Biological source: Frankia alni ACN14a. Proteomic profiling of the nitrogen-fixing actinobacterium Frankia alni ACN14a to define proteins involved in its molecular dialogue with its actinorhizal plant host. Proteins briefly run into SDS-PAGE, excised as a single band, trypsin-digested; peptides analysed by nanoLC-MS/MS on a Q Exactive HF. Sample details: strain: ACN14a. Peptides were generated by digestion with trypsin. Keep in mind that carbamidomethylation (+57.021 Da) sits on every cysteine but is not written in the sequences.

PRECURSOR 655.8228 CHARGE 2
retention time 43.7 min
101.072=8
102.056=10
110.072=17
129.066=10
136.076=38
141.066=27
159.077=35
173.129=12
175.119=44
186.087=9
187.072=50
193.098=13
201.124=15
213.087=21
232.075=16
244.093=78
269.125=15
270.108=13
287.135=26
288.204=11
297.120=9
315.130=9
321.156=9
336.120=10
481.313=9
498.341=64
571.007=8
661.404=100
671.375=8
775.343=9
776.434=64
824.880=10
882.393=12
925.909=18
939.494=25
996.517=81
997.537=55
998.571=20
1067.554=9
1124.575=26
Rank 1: GEGAGYDYPILR (confident)
PTMs: none
Chemical formula: C59H87N15O19
Theoretical neutral mass: 1309.6303 Da
Error: +0.6 ppm
Source protein: Alanine--tRNA ligase (alaS, Q0RF65)
Position in protein: 202-213
Species: Frankia alni
Order taken from the database: G1-E2, P9-I10
Fragment ions: int GA-CO at 101.072, imm(E) at 102.056, int GA at 129.066, imm(Y) at 136.076, a(2) at 159.077, y(1) at 175.119, int GAG at 186.087, b(2) at 187.072, b(3) at 244.093, a(4) at 287.135, y(2) at 288.204, b(4)-H2O at 297.120, b(4) at 315.130, int GYD at 336.120, y(4)-NH3 at 481.313, y(4) at 498.341, y(5) at 661.404, y(6) at 776.434, y(7) at 939.494, y(8) at 996.517, y(9) at 1067.554, y(10) at 1124.575